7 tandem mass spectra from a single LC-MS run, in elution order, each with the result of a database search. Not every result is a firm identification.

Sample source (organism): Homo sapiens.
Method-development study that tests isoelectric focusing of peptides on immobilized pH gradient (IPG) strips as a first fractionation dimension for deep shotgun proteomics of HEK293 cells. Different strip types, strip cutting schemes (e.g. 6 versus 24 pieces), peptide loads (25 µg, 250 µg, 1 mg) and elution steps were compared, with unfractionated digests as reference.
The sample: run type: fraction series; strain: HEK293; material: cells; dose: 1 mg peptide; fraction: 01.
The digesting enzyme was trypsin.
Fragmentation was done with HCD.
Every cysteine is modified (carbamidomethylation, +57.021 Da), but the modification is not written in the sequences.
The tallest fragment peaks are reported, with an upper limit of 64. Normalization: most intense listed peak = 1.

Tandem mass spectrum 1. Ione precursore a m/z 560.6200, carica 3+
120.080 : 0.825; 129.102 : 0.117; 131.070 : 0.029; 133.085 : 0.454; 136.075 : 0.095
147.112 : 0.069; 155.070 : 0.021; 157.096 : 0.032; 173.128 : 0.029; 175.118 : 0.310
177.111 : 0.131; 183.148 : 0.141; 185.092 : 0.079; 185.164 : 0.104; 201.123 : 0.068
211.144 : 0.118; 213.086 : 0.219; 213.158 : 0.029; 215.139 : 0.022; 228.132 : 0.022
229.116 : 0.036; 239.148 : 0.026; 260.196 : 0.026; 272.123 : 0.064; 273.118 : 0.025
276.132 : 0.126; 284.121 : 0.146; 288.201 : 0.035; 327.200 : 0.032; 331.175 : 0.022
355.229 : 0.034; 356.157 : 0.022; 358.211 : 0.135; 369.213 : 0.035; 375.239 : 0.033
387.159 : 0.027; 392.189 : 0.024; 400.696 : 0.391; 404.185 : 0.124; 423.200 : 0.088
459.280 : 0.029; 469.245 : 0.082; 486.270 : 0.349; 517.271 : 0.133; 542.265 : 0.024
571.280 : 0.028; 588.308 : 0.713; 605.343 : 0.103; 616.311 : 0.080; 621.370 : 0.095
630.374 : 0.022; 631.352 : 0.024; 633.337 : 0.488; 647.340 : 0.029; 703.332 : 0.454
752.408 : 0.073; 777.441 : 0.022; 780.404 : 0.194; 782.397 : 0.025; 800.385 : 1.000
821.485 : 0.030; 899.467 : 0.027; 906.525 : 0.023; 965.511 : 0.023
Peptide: PLFQFFVPDALNDR via the M+1 peak
Conf.: high
Calculated mass: 1677.8515 Da | Bond coverage: 11 of 13 | Protein's organism: Homo sapiens
Fragment annotation: 800.385 = y7, 120.080 = imm(F), 588.308 = y5, 633.337 = b5, 703.332 = y6, 400.696 = y7++, 486.270 = b4, 175.118 = y1, 213.086 = int(PD), 780.404 = b6, 284.121 = int(PDA), 183.148 = a2, 358.211 = b3, 517.271 = y4, 276.132 = int(FQ), 404.185 = y3, 211.144 = b2, 605.343 = a5, 423.200 = int(FQF), 469.245 = b4-NH3, 616.311 = b5-NH3, 185.092 = int(PD-CO), 752.408 = a6, 571.280 = y5-NH3, 387.159 = y3-NH3, 273.118 = y2-NH3, 782.397 = y13-H2O++, 228.132 = int(LN)

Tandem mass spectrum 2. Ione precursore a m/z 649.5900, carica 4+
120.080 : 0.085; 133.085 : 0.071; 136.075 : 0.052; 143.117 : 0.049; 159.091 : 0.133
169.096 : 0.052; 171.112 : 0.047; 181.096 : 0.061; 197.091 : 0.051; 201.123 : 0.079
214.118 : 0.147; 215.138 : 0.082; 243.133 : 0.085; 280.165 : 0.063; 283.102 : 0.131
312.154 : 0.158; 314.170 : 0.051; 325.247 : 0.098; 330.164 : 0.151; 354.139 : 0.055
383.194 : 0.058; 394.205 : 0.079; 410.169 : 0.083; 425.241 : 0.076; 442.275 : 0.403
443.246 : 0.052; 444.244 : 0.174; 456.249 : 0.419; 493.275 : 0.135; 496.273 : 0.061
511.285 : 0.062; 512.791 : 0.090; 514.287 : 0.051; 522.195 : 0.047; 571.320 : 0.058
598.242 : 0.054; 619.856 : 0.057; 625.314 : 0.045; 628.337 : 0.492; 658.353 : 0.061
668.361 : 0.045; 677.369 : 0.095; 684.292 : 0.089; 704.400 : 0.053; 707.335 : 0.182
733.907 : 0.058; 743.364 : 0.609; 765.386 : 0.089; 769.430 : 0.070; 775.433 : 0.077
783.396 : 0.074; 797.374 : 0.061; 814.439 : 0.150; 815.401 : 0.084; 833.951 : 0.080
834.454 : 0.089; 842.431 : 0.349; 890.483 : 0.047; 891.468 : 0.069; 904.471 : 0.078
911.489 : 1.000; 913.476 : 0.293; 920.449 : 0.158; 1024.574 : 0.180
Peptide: EGNASGVSLLEALDTILPPTRPTDK via the M+1 peak
Conf.: high
Calculated mass: 2593.3599 Da | Bond coverage: 8 of 24 | Protein's organism: Homo sapiens
Fragment annotation: 911.489 = y8, 456.249 = y8++, 1024.574 = y9, 312.154 = int(LDT-H2O), 330.164 = int(LDT), 814.439 = y7, 283.102 = b3-H2O, 677.369 = y12++, 512.791 = y9++, 684.292 = b8-H2O, 834.454 = y15++ iso1, 833.951 = y15++, 769.430 = y14++, 797.374 = b9-H2O, 733.907 = y13++, 619.856 = y11++, 354.139 = b4-H2O, 598.242 = b7-NH3, 443.246 = int(SLLE), 314.170 = int(LEA), 668.361 = y12-H2O++

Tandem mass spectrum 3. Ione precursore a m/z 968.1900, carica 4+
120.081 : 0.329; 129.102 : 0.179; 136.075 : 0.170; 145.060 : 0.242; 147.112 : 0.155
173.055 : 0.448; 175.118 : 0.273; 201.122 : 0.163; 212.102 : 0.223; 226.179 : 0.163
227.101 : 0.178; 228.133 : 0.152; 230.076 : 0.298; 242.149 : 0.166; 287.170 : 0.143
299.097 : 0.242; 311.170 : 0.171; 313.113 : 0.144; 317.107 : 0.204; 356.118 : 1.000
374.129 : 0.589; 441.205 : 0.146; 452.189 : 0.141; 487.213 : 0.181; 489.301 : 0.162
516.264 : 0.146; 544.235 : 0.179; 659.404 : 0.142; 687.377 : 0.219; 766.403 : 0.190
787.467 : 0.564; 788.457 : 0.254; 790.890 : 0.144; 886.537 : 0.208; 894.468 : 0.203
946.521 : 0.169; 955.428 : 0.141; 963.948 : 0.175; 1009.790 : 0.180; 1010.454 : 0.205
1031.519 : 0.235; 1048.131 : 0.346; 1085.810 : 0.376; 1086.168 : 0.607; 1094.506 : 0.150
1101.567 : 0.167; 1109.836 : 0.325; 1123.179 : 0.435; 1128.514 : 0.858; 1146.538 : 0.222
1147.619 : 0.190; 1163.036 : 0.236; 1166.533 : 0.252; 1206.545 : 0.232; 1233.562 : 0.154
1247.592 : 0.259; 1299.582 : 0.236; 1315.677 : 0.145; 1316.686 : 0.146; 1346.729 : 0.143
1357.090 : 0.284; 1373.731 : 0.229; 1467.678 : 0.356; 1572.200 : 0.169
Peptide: [+43.0058]-EGSGIGAIDSNLDWSHNFTNMLGYTDHQFTELTR
Conf.: very high
Calculated mass: 3868.7387 Da | Precursor mass error: -2.0 ppm | Bond coverage: 22 of 33 | Protein's organism: Homo sapiens
Fragment annotation: 356.118 = b4-H2O, 1128.514 = y29+++, 374.129 = b4, 173.055 = b1, 1467.678 = y12, 1048.131 = y26+++, 120.081 = imm(F), 230.076 = b2, 1357.090 = y22++, 175.118 = y1, 1247.592 = y10, 145.060 = a1, 299.097 = b3-H2O, 1163.036 = y19++, 1299.582 = y21++, 1031.519 = y8, 1206.545 = y20++, 1146.538 = y9, 317.107 = b3, 894.468 = y7, 766.403 = y6, 487.213 = b5, 1009.790 = y25+++, 544.235 = b6, 963.948 = y16++, 136.075 = imm(Y), 242.149 = int(IGA), 228.133 = int(NL), 1094.506 = y18++, 516.264 = y8++, 790.890 = y13++, 955.428 = y16-NH3++

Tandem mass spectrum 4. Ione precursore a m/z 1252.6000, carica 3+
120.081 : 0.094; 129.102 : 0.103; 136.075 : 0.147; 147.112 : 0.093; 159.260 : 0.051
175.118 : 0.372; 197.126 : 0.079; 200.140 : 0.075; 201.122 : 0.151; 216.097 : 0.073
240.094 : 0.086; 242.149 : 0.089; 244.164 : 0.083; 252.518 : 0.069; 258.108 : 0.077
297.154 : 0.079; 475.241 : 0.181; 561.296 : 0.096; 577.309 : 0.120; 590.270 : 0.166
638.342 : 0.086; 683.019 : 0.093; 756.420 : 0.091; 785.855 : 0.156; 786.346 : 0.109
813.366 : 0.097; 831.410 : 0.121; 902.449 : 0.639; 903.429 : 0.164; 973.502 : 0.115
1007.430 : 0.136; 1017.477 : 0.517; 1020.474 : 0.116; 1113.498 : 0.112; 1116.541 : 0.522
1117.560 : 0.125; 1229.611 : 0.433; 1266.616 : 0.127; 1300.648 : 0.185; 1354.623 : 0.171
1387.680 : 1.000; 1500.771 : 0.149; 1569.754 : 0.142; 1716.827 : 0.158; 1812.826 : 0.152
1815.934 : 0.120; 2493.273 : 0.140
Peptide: EVAETSMHNLLETDIEQVSQ[+0.9840]LSALVDAQLDYHR
Conf.: high
Alternative assignments: EVAETSMHNLLETDIEQVSQLSALVDAQLDYHR via the M+1 peak (very low)
Calculated mass: 3754.7996 Da | Precursor mass error: -5.7 ppm | Bond coverage: 16 of 32 | Protein's organism: Homo sapiens
Fragment annotation, assuming the first: 1387.680 = y12, 902.449 = y7, 1116.541 = y9, 1017.477 = y8, 1229.611 = y10, 175.118 = y1, 1300.648 = y11, 475.241 = y3, 1354.623 = b12, 590.270 = y4, 1716.827 = y15, 785.855 = b14++, 1812.826 = b16, 201.122 = a2, 1500.771 = y13, 136.075 = imm(Y), 831.410 = y6, 1815.934 = y16, 1020.474 = b18++, 242.149 = int(QL), 258.108 = int(EQ)

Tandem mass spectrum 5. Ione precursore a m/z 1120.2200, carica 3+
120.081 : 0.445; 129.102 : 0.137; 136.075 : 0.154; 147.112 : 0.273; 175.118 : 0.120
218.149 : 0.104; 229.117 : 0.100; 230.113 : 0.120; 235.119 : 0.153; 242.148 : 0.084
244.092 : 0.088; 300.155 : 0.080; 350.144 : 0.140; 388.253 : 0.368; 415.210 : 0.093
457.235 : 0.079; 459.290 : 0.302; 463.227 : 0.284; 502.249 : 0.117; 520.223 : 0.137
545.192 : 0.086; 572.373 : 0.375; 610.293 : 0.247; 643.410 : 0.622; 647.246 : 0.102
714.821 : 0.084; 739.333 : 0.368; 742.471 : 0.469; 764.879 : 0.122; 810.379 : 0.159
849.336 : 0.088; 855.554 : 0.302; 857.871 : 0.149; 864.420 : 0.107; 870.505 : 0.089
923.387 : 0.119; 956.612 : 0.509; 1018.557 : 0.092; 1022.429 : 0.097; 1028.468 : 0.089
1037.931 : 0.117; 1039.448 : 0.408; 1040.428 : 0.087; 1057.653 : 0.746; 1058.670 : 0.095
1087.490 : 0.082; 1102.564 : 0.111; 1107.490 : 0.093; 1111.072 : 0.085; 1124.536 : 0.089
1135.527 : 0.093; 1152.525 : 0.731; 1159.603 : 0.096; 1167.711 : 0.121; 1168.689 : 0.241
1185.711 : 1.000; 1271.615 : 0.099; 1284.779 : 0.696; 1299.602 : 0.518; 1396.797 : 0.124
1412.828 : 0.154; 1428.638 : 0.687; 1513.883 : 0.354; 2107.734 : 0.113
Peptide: PHDIFEANDLFEN[+0.9840]GNMTQVQTTLVALAGLAK
Conf.: moderate
Alternative assignments: PHDIFEANDLFENGN[+0.9840]MTQVQTTLVALAGLAK (very low)
Protein's organism: Homo sapiens
Fragment annotation, assuming the first: 1185.711 = y12, 1057.653 = y11, 1152.525 = b10, 1284.779 = y13, 1428.638 = b12, 643.410 = y7, 1299.602 = b11, 956.612 = y10, 742.471 = y8, 120.081 = imm(F), 1039.448 = b9, 572.373 = y6, 739.333 = b6, 388.253 = y4, 1513.883 = y15, 459.290 = y5, 855.554 = y9, 463.227 = b4, 147.112 = y1, 610.293 = b5, 1168.689 = y12-NH3, 810.379 = b7, 1412.828 = y14, 235.119 = b2, 857.871 = b15++, 350.144 = b3, 520.223 = b9++, 129.102 = y1-H2O, 1167.711 = y12-H2O, 230.113 = int(TQ), 923.387 = b16++, 1037.931 = b18++, 218.149 = y2, 229.117 = int(DI), 1022.429 = b9-NH3, 1124.536 = a10, 714.821 = b12++, 242.148 = int(LAG), 457.235 = int(TQVQ)

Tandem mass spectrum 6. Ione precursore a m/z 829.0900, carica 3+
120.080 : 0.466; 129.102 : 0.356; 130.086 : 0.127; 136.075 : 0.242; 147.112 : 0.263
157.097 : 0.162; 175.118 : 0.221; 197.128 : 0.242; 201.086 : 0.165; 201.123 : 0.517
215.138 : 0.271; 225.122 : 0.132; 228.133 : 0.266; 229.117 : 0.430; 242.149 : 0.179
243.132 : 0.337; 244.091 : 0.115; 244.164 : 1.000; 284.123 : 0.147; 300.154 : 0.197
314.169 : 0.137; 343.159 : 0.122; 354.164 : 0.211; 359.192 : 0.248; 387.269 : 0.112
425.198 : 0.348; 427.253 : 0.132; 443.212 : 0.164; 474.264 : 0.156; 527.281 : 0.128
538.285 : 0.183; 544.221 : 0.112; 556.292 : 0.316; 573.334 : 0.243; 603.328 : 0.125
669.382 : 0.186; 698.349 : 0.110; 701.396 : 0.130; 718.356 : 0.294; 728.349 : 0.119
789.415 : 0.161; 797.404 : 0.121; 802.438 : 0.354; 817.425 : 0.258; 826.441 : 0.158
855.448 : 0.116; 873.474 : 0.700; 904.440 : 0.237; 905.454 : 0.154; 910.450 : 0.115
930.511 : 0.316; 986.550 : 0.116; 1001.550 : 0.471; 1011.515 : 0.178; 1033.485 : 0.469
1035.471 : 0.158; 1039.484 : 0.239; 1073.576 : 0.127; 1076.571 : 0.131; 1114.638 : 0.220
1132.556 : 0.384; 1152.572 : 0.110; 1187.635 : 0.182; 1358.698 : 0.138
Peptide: ELEALIQNLDNVVEDSMLVDPK via the M+1 peak
Conf.: high
Calculated mass: 2483.2465 Da | Bond coverage: 11 of 21 | Protein's organism: Homo sapiens
Fragment annotation: 244.164 = y2, 1033.485 = y9, 1132.556 = y10, 129.102 = y1-H2O, 425.198 = b4-H2O, 243.132 = b2, 556.292 = b5, 215.138 = a2, 147.112 = y1, 359.192 = y3, 904.440 = y8, 354.164 = b3-H2O, 669.382 = b6, 538.285 = b5-H2O, 443.212 = b4, 789.415 = y7, 314.169 = int(LEA), 225.122 = b2-H2O, 427.253 = int(LEAL), 130.086 = y1-NH3, 343.159 = int(NLD)

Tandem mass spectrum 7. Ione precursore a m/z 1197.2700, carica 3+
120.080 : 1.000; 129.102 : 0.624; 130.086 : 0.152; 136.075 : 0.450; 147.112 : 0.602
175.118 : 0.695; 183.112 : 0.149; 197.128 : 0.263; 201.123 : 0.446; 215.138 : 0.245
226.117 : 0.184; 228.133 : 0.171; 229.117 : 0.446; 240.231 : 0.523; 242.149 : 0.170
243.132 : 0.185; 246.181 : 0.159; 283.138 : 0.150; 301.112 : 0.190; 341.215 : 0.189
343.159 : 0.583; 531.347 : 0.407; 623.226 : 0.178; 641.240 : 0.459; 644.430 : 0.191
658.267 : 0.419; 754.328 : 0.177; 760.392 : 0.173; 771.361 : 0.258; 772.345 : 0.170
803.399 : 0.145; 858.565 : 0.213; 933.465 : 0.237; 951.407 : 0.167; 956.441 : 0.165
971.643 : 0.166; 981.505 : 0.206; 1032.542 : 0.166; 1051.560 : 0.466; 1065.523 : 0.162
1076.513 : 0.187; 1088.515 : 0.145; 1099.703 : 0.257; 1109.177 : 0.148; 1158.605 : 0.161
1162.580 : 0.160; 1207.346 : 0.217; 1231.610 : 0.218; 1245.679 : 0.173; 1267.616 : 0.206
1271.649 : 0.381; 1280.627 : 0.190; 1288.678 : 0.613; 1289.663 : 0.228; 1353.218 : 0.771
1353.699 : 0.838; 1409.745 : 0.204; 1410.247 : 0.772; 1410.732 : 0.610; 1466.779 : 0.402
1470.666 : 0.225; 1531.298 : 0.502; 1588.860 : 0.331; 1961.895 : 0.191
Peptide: IDNADELLESFLEGFHDESTQ[+0.9840]VQLTLLTAIVK
Conf.: moderate
Alternative assignments: IDNADELLESFLEGFHDESTQVQLTLLTAIVK via the M+1 peak (very low)
Protein's organism: Homo sapiens
Fragment annotation, assuming the first: 120.080 = imm(F), 1353.699 = y24++, 1410.247 = y25++, 129.102 = y1-H2O, 147.112 = y1, 343.159 = b3, 1531.298 = y27++, 641.240 = b6-NH3, 201.123 = a2, 229.117 = b2, 658.267 = b6, 531.347 = y5, 1466.779 = y26++, 197.128 = int(LT-H2O), 771.361 = b7, 1099.703 = y10, 215.138 = int(LT), 858.565 = y8, 644.430 = y6, 301.112 = int(DNA), 341.215 = int(VQL), 243.132 = int(EL), 754.328 = b7-NH3, 1245.679 = y22++, 228.133 = int(VQ), 242.149 = int(QL), 971.643 = y9, 246.181 = y2, 130.086 = y1-NH3